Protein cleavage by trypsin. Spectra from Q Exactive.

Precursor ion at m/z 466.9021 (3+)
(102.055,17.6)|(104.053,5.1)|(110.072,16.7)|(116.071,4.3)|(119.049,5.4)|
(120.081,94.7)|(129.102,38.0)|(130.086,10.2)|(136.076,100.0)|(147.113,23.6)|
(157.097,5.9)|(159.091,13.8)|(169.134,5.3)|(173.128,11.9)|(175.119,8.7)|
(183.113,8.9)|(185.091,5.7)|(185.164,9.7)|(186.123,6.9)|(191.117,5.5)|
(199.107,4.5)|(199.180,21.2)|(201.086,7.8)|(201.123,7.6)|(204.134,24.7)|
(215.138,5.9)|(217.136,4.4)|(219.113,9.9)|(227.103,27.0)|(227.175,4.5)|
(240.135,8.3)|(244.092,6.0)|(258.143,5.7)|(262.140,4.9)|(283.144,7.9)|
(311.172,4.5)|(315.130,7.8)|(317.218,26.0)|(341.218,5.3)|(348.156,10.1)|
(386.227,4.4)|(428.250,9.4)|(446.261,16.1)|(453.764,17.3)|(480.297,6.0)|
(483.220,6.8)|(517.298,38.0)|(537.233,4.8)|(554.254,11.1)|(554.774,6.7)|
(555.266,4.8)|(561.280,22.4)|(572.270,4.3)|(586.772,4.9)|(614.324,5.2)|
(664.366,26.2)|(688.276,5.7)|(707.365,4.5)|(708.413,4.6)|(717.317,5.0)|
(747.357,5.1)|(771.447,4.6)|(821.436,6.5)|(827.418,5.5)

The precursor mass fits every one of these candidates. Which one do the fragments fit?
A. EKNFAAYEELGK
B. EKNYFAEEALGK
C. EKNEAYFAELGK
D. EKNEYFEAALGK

Best fit: C
Matched ions (b and y): 5 for A, 5 for B, 8 for C and 4 for D.

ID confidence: almost certain, 99%
Peak identities: 102.055 = a1, 120.081 = imm(F), 129.102 = y1-H2O, 130.086 = y1-NH3, 136.076 = imm(Y), 147.113 = y1, 186.123 = y2-H2O, 191.117 = internal FA-CO, 201.086 = internal EA, 204.134 = y2, 219.113 = internal FA, 240.135 = b2-H2O, 244.092 = internal NE, 258.143 = b2, 315.130 = internal NEA, 317.218 = y3, 348.156 = internal FAE, 428.250 = y4-H2O, 446.261 = y4, 483.220 = b4-H2O, 517.298 = y5, 554.254 = b5-H2O, 572.270 = b5, 664.366 = y6, 717.317 = b6-H2O